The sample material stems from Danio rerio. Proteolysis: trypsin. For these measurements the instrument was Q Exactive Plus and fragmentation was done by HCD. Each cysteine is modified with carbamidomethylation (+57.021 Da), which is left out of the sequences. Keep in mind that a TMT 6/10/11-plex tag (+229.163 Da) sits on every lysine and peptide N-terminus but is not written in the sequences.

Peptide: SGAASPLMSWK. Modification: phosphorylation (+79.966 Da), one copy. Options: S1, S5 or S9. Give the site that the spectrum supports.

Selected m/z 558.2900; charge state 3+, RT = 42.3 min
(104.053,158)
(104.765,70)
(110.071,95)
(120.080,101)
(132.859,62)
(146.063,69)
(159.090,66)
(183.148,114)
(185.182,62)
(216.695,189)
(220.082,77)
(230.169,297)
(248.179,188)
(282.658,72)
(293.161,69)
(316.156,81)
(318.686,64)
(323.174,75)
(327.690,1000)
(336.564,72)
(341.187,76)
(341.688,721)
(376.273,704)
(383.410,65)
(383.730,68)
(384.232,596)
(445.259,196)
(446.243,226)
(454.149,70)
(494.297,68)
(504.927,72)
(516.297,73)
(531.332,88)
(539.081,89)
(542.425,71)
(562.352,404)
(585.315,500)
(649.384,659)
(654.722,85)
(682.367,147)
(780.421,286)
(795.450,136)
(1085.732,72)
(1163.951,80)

The peptide is SGAAS[Phospho]PLMSWK; the site is S5. Evidence: b3 at 445.259 and b4 at 516.297. Fits S5. Does not fit S1. Localization to S5 is in line with y3 at 649.384 and y4 at 780.421; localization to S9 is not.

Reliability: confident, 99%
Fragment matches: 376.273 -> y1; 562.352 -> y2; 649.384 -> y3; 780.421 -> y4; 445.259 -> b3; 516.297 -> b4; 585.315 -> b5-H3PO4; 682.367 -> b6-H3PO4; 795.450 -> b7-H3PO4; 104.053 -> imm. M; 159.090 -> imm. W; 230.169 -> whole tag